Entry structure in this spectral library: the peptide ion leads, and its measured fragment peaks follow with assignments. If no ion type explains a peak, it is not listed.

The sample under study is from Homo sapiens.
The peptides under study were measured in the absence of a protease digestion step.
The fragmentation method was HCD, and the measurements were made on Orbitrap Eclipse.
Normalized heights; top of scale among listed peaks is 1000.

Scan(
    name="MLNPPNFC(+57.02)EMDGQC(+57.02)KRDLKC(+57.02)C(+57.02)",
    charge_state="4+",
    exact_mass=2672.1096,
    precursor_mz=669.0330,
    Mz=[120.08, 133.04, 179.05, 184.11, 212.10, 217.14, 228.13, 245.13, 309.16, 339.08, 359.17, 579.49, 662.80, 663.31, 720.31, 772.32, 785.83, 930.36, 1003.91, 1324.59],
    height=[176, 110, 85, 97, 149, 837, 88, 301, 102, 204, 188, 76, 234, 239, 123, 1000, 158, 124, 116, 90],
    ann=["imm F", "imm C(cam)", "y1", "internal NP-CO", "internal NP", "a2", "internal LN", "b2", "internal NPP", "y2", "b3", "y18(4+)", "y10(2+)", "y10(2+) M+1", "y11(2+)", "y18(3+)", "y12(2+)", "y14(2+)", "y15(2+)", "y10"]
)
Est. probability: 99%

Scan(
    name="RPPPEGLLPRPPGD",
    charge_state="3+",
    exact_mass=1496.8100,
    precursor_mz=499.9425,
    Mz=[195.11, 237.13, 254.16, 288.12, 319.67, 374.21, 376.21, 385.17, 541.28, 577.31, 634.33, 638.32, 719.42, 730.39, 747.41, 751.41, 832.51, 860.50, 921.52],
    height=[31, 21, 194, 29, 132, 33, 23, 115, 23, 58, 330, 1000, 220, 21, 538, 79, 57, 68, 23],
    ann=["internal PP", "b2-NH3", "b2", "y3", "y6(2+)", "b7(2+)", "y7(2+)", "y4", "y5", "b5", "b6", "y6", "a7", "b7-NH3", "b7", "y7", "a8", "b8", "y9"]
)
Est. probability: 99%